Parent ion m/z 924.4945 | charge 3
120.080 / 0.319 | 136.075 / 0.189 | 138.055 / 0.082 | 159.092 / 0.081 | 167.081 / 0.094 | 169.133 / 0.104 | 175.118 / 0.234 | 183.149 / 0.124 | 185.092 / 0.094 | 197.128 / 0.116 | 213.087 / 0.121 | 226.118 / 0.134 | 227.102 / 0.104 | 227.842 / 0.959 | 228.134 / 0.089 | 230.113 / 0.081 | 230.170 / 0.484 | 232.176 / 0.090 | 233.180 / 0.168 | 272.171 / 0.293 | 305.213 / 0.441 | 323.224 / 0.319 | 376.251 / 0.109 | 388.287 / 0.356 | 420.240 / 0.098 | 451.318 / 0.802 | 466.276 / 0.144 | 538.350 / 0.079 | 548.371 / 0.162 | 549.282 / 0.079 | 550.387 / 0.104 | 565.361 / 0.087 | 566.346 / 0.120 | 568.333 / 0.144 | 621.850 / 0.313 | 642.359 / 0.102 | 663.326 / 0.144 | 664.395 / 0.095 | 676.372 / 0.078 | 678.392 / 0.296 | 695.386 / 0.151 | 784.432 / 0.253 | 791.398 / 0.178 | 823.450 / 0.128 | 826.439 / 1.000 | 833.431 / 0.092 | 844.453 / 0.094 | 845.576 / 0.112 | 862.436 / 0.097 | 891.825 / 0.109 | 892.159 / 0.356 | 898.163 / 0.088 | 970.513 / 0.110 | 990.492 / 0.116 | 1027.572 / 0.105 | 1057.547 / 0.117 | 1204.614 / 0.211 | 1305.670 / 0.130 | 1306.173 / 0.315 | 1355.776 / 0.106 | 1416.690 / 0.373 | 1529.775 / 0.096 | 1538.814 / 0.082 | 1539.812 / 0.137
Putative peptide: [TMTpro]-DENFK[TMTpro]LPDFSFQEDK[TMTpro]
Certainty: 99%
Next best: none found
Precursor mass error: -0.7 ppm | Intensity explained: 33% | Bonds covered: 12 of 14 | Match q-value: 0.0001 | Stretches of unproven order: F4-K5, P7-D8
Fragment matches:
- imm. F, 120.080
- tag ion, 305.213
- b1, 420.240
- y1, 451.318
- b2, 549.282
- y2, 566.346
- b5²⁺, 621.850
- b3, 663.326
- b6²⁺, 678.392
- y3, 695.386
- b8²⁺, 784.432
- y4, 823.450
- y5, 970.513
- y6, 1057.547
- y7, 1204.614
- b6, 1355.776
- y9, 1416.690
- y10, 1529.775

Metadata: The sample was obtained from Homo sapiens. Digestion enzyme: trypsin. The peptide ions were fragmented by HCD.